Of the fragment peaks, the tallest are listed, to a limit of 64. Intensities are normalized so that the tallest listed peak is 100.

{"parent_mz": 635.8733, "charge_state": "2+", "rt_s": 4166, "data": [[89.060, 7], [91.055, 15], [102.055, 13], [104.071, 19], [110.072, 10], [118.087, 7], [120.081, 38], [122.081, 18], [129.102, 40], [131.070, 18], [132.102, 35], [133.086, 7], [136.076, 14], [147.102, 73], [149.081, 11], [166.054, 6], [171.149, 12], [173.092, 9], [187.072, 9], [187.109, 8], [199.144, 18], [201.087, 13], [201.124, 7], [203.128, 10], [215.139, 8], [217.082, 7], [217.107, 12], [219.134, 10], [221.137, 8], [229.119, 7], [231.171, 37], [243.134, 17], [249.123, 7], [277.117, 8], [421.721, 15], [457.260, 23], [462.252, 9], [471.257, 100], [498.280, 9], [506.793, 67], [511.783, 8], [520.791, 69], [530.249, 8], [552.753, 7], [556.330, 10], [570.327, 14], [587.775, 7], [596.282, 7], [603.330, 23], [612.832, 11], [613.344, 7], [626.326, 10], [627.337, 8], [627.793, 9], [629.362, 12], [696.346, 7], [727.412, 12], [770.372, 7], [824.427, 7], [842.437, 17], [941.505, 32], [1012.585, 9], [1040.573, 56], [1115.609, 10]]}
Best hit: REKALEDVVVL
ID confidence: confident, 99%
Modifications: none; Molecular formula: C56H99N15O18; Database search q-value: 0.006; Source protein: DENN domain-containing protein 1C (DENND1C, Q8IV53); Residues: 278-288; Protein's organism: Homo sapiens; Observed mass: 1269.732 Da; Stretches of unproven order: R1-E6
What each peak is:
102.055,E immonium
132.102,y1
231.171,y2
421.721,b7++
462.252,b8-H2O++
471.257,b8++
511.783,b9-H2O++
520.791,b9++
570.327,b10++
727.412,b6
824.427,b7-H2O
842.437,b7
941.505,b8
1012.585,a9
1040.573,b9

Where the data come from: The sample originates from Homo sapiens. Recorded for this sample: strain: HMy2.C1R transfected with HLA-B*40:02; material: B lymphoblastoid cells; extract: HLA class I-bound peptides (W6/32 immunoaffinity, acid elution). Undigested sample; no protease applied. Mass spectrometer Q Exactive, fragmentation HCD.